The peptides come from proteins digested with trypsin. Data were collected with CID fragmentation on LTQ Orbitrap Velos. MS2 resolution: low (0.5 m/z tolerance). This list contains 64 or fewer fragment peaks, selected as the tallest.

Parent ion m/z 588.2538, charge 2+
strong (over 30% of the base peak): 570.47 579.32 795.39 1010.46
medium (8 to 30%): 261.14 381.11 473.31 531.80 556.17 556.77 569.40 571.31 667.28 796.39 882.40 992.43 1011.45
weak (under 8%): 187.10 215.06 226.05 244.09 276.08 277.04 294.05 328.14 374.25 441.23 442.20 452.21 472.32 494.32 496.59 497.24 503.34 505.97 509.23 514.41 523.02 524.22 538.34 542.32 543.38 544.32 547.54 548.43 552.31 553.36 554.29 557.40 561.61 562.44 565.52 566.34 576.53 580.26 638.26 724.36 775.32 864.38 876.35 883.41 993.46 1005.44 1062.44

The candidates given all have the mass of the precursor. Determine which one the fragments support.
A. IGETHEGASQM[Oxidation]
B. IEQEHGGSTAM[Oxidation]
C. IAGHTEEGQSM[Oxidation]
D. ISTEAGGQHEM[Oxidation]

A (IGETHEGASQM[Oxidation]). The b and y ion matches total 19 for A, 4 for B, 7 for C and 5 for D.

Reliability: 0.99
Peak identities: y2-H2O 276.08, y2 294.05, y3 381.11, y4 452.21, y5 509.23, y10²⁺ 531.80, b5 538.34, prec-H2O²⁺ 579.32, y6 638.26, b6 667.28, b7 724.36, y7 775.32, b8 795.39, b8 M+1 796.39, b9-H2O 864.38, y8 876.35, b9 882.40, b9 M+1 883.41, b10-H2O 992.43, y9 1005.44, b10 1010.46, b10 M+1 1011.45, y10 1062.44